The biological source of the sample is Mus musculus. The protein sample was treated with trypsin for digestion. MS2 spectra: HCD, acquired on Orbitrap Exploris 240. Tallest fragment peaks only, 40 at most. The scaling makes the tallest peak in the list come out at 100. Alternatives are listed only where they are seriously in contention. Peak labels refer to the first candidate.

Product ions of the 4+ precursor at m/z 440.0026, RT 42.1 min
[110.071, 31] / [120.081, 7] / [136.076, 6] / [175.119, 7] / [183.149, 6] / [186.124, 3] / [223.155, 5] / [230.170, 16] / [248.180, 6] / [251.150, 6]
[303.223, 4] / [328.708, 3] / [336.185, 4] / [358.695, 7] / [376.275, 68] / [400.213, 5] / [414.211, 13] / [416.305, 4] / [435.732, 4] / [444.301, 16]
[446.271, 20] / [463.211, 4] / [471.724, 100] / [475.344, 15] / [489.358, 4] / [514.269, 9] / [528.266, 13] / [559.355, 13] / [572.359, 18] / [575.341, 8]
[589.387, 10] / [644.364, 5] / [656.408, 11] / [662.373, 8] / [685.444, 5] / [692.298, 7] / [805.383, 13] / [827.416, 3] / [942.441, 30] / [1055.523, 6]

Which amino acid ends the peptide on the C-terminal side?
Lysine, i.e. K.

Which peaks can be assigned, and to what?
376.275 -> y1 +K[TMT6plex], 475.344 -> y2 +V, 589.387 -> y3 +N, 251.150 -> b2 +HL, 827.416 -> b6, 414.211 -> b6 2+, 942.441 -> b7 +D, 471.724 -> b7 2+, 1055.523 -> b8 +L, 528.266 -> b8 2+, 572.359 -> y3-NH3, 685.444 -> y4-NH3, 463.211 -> b7-NH3 2+, 223.155 -> a2, 110.071 -> immonium H, 136.076 -> immonium Y, 230.170 -> cleaved tag

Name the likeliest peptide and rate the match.
1. HLREYQDLLNVK[TMT6plex] (confidence 99%)